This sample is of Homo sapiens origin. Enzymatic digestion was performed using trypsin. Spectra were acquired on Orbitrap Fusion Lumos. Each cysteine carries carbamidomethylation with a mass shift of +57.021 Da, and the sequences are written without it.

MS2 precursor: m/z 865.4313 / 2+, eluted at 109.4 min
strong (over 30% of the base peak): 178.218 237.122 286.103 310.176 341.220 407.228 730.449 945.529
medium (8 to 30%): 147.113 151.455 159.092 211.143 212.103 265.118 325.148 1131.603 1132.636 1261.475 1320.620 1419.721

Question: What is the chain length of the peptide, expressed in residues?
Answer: Its length is 14 residues.

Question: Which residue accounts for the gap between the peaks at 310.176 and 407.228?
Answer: Spacing 97.052 -> proline (P), residue mass 97.053.

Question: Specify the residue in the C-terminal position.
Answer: K = lysine.

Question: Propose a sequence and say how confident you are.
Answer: TYNGYWNTPLLPYK
How sure: secure

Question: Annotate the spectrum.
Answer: 147.11 is y1, 310.18 is y2, 407.23 is y3, 730.45 is y6, 945.53 is y8, 265.12 is b2, 237.12 is a2, 211.14 is internal PL, 159.09 is imm(W)

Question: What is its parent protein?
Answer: Receptor-type tyrosine-protein phosphatase mu (PTPRM, P28827), residues 683 to 696.

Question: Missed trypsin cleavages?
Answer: Count: 0.

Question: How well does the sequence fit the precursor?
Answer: A theoretical m/z of 865.4329 puts the error at -1.8 ppm.

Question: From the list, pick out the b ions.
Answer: b2.